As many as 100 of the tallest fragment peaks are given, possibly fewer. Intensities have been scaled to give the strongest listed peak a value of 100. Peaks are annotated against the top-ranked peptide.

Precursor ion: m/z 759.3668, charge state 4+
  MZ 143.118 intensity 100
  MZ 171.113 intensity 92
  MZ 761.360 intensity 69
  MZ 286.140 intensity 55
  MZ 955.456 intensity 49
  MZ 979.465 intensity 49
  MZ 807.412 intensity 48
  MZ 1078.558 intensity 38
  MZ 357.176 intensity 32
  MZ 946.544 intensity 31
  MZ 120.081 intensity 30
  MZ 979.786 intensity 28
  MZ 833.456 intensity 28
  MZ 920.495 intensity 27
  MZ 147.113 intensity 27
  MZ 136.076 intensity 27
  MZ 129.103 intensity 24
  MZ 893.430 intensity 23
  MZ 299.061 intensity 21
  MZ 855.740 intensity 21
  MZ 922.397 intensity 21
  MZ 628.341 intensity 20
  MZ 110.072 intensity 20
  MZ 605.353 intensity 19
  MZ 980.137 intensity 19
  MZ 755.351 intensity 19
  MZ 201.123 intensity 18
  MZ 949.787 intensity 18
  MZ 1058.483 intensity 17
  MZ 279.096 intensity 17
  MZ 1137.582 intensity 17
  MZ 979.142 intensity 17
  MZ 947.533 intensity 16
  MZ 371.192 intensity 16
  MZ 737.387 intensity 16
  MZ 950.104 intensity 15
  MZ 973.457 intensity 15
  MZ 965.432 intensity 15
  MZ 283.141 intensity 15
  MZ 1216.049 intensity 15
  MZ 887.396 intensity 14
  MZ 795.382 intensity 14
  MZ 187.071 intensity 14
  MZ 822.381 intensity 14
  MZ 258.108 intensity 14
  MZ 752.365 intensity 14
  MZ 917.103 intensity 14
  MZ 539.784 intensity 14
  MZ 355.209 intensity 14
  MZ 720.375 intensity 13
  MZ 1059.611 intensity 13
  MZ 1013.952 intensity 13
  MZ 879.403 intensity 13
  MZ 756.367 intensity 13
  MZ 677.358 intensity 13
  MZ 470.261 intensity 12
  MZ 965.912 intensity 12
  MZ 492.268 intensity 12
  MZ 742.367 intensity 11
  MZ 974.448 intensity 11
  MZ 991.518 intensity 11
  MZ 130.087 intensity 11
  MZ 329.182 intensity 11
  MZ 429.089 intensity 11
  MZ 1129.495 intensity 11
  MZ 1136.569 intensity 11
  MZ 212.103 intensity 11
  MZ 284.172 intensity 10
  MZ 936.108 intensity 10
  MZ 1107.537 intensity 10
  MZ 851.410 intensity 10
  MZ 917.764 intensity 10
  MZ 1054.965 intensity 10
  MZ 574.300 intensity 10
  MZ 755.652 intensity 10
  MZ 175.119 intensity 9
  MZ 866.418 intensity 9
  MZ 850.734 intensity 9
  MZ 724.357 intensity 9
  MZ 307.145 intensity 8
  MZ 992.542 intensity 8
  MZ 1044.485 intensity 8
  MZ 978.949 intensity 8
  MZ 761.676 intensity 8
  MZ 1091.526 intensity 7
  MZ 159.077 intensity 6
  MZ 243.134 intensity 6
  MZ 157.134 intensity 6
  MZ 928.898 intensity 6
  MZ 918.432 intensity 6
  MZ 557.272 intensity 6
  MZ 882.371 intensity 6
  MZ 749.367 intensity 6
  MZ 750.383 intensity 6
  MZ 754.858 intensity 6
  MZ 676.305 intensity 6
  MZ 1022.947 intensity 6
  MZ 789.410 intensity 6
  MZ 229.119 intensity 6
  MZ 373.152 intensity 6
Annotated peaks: 147.113 y1 +K; 284.172 y2 +H; 355.209 y3 +A; 492.268 y4 +H; 605.353 y5 +L; 720.375 y6 +D; 807.412 y7 +S; 920.495 y8 +L; 991.518 y9 +A; 1078.558 y10 +S; 539.784 y10^2; 737.387 y14^2; 879.403 y16^2 +D[+37.9469]M; 1054.965 y19^2 +HVD; 855.740 y24^3; 893.430 y25^3 +L; 917.103 y26^3 +A; 955.456 y27^3 +D; 979.142 y28^3 +A; 171.113 b2 +VA; 286.140 b3 +D; 357.176 b4 +A; 470.261 b5 +L; 922.397 b18^2; 978.949 b19^2 +L; 917.764 b27^3; 129.103 y1-H2O; 130.087 y1-NH3; 789.410 y7-H2O; 1013.952 b20-NH3^2; 143.118 a2; 329.182 a4; 754.858 prec-H2O^4; 159.077 int. SA; 187.071 int. AD; 201.123 int. LS; 212.103 int. PN; 229.119 int. DL; 258.108 int. ADA; 283.141 int. PNA; 371.192 int. ADAL; 110.072 imm H
Interpretation: VADALTNAVAHVDDMPNALSALSDLHAHK + a calcium ion in place of two protons (+37.947 Da) (site open), high, 90%
Protein match: Hemoglobin subunit alpha (HBA1, P69905) | Location: 63-91 | Neutral mass: 3033.438 Da

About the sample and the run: Taxonomy: Homo sapiens. Sample details: material: tracheal aspirate; clinical group: intubated premature infant with lung injury. Enzymatic digestion was performed using trypsin. MS2 spectra: HCD, acquired on Q Exactive.